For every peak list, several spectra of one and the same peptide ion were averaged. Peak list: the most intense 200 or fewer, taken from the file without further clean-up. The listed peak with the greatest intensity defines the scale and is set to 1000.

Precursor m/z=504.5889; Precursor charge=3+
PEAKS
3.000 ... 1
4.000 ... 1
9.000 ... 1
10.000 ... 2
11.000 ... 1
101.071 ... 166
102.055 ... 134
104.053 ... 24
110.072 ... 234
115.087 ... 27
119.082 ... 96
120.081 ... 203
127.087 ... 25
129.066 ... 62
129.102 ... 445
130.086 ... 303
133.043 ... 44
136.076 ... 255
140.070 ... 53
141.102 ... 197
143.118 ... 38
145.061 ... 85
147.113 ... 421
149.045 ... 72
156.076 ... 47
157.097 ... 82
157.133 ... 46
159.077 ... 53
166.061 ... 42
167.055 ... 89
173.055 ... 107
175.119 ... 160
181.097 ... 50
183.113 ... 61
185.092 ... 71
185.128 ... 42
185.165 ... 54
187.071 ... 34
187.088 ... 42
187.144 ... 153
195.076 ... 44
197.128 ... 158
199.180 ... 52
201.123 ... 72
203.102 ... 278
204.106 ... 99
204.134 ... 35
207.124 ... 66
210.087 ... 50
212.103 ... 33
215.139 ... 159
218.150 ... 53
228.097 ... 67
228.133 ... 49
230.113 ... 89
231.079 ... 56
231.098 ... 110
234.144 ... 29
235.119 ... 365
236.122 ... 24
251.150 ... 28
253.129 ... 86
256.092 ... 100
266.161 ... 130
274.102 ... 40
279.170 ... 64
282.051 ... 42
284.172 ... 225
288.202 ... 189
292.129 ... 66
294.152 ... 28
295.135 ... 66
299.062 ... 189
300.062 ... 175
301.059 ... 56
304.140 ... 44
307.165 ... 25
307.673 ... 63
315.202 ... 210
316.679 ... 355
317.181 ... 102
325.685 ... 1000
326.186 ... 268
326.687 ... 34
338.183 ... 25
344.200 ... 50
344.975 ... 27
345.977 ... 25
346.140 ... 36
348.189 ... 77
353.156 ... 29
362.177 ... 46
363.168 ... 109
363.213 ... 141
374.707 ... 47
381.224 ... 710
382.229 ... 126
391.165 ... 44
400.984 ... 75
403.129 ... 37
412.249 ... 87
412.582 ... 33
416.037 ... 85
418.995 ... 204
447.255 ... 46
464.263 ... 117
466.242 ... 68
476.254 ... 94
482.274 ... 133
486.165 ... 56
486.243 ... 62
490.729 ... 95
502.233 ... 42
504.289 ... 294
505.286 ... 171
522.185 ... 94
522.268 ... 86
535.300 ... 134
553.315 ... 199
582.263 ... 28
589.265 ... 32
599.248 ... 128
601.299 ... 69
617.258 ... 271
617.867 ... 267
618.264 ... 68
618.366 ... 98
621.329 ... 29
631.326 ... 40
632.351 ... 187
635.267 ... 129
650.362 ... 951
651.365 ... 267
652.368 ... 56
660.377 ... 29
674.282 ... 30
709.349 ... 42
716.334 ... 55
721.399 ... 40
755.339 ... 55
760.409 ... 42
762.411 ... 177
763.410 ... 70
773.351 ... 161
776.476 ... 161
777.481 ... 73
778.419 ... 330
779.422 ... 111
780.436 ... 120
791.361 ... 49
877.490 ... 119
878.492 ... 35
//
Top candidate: DGTM[+15.9949]TLVGAPATPHK (confidence 99%)
Modifications: oxidation on M4; Protein's organism: Escherichia coli; Stretches of unproven order: M4-T5, P10-A11
Peak annotations: 147.113 y1 | 284.172 y2 | 381.224 y3 | 482.274 y4 | 650.362 y6 | 325.685 y6(2+) | 721.399 y7 | 778.419 y8 | 877.490 y9 | 466.242 y14(3+) | 173.055 b2 | 274.102 b3 | 522.185 b5 | 635.267 b6 | 791.361 b8 | 129.102 y1-H2O | 130.086 y1-NH3 | 266.161 y2-H2O | 363.213 y3-H2O | 464.263 y4-H2O | 535.300 y5-H2O | 632.351 y6-H2O | 316.679 y6-H2O(2+) | 760.409 y8-H2O | 256.092 b3-H2O | 403.129 b4-H2O | 617.258 b6-H2O | 716.334 b7-H2O | 773.351 b8-H2O | 145.061 a2 | 101.071 int. GA-CO | 129.066 int. GA | 157.097 int. VG | 159.077 int. GT | 187.144 int. TL-CO | 197.128 int. TL-H2O | 207.124 int. PH-CO | 215.139 int. TL | 228.133 int. VGA | 235.119 int. PH | 362.177 int. M[+15.9949]TL | 104.053 M immonium | 110.072 H immonium | 236.122 int. PH M+1 | 317.181 y6-H2O(2+) M+1 | 326.186 y6(2+) M+1 | 326.687 y6(2+) M+2 | 382.229 y3 M+1 | 618.264 b6-H2O M+1 | 651.365 y6 M+1 | 652.368 y6 M+2 | 779.422 y8 M+1 | 878.492 y9 M+1

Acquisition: The sample under study is from Escherichia coli. Precursor fragmentation: HCD.